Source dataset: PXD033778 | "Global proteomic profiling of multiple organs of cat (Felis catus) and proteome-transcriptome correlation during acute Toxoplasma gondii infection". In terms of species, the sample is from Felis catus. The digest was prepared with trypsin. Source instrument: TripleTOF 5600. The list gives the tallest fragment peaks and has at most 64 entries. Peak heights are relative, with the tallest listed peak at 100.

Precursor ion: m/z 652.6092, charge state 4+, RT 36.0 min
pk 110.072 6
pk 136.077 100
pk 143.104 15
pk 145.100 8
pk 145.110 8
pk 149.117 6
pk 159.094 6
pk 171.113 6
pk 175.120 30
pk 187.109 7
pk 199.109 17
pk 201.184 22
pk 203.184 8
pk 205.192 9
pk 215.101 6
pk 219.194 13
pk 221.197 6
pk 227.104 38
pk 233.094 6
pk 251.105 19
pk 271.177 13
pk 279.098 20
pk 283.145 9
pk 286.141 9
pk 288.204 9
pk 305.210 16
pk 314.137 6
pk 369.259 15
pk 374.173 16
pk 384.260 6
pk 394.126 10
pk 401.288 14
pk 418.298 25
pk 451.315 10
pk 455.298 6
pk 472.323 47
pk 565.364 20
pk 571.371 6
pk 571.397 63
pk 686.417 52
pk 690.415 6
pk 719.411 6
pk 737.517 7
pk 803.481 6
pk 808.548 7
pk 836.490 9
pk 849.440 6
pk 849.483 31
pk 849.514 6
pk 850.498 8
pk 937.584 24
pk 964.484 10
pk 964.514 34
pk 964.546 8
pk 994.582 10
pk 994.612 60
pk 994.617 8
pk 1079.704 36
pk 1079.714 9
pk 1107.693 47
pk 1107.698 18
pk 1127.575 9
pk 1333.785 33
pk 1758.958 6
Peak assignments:
136.077 imm(Y)
171.113 int GI
175.120 y1
187.109 int DV-CO
199.109 int PE-CO
215.101 int DV
227.104 int PE
251.105 int YD-CO
271.177 y2-NH3
279.098 int YD
286.141 int DVA
288.204 y2
369.259 b1 2+
374.173 int PEF
384.260 y3-NH3
394.126 int DYD
401.288 y3
455.298 y4-NH3
472.323 y4
571.397 y5
686.417 y6
737.517 b1
808.548 b2
849.483 y7
937.584 b3
964.514 y8
994.612 b4
1079.704 a5
1107.698 b5
1127.575 y9
1333.785 b7
1758.958 b10
Interpretation: [iTRAQ8plex]-K[iTRAQ8plex]AEGIPEFYDYDVALIR, probability 0.99
Elemental formula: C107[13C]14H187N27[15N]2O34
Calculated mass: 2606.4206 Da
Error: -4.9 ppm
Matched intensity: 69%
Cleavages seen: 15 of 16
From protein: Complement factor B (CFB, A0ABI7YSR0)
Protein's organism: Felis catus